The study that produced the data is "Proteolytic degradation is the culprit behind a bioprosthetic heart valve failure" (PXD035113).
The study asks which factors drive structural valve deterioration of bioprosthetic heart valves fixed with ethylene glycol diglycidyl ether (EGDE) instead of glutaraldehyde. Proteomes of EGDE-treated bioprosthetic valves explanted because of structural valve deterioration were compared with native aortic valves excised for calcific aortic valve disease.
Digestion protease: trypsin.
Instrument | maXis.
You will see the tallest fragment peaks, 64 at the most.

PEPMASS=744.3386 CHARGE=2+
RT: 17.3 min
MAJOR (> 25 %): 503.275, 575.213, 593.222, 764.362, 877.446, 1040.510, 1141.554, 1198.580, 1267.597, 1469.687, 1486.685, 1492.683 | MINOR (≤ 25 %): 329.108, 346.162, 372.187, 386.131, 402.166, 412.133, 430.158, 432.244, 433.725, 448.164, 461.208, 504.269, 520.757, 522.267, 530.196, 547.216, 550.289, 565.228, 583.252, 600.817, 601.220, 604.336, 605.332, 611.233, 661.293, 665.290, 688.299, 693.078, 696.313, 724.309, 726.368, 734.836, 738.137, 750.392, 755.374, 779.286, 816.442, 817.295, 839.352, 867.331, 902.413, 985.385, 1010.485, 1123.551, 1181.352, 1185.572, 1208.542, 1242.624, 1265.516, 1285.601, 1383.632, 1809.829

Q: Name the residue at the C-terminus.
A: Lysine [K].

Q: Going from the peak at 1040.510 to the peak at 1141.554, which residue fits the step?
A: The gap comes to 101.044. The residue that fits is threonine (T), residue mass 101.048.

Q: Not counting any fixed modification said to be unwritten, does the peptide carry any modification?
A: Yes, specifically carbamidomethylation on C8.

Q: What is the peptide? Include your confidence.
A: SDSGTYIC(+57.02)TAGIDK [99%]

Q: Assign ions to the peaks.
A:
* 764.36 = y7
* 877.45 = y8
* 1040.51 = y9
* 1267.60 = y12-H2O
* 593.22 = b6-H2O
* 1198.58 = y11
* 1141.55 = y10
* 503.28 = y5
* 1285.60 = y12
* 448.16 = b5
* 432.24 = y4
* 604.34 = y6
* 724.31 = b7
* 1123.55 = y10-H2O
* 611.23 = b6
* 1383.63 = y13-NH3
* 430.16 = b5-H2O
* 1208.54 = b12-H2O
* 329.11 = b4-H2O
* 520.76 = y9++
* 985.39 = b9

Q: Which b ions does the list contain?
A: b5, b6, b7 and b9.

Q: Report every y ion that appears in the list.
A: y4, y5, y6, y7, y8, y9, y10, y11 and y12.